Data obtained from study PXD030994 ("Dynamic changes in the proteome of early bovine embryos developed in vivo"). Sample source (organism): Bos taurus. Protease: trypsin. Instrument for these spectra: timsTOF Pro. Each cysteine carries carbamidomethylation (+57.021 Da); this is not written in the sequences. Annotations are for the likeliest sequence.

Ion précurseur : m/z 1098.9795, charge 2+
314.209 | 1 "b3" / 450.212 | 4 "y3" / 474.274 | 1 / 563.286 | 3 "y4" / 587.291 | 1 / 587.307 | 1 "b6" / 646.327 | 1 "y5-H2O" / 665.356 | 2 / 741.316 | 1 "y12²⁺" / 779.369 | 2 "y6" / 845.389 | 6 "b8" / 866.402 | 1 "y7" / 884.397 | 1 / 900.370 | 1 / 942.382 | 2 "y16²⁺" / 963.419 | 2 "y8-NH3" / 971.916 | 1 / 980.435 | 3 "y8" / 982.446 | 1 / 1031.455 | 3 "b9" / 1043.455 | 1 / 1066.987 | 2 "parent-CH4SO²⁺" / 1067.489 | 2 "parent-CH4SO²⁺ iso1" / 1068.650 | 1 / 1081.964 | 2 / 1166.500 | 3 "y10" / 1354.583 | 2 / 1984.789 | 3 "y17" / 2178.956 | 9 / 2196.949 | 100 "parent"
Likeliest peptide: LVTSGEEEWGENSDTIM[Oxidation]QR
Assignment confidence: 99%
Modified residues: oxidation on M17 | Error: -8.9 ppm | Explained intensity: 85% | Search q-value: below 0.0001 | Protein: DNA ligase (LIG1, A0A3S5ZPU0) | Location: 137-155 | Precursor neutral mass: 2195.944 Da | Residues whose order the peaks leave open: L1-V2, S4-E6, G10-E11, D14-T15, M17-R19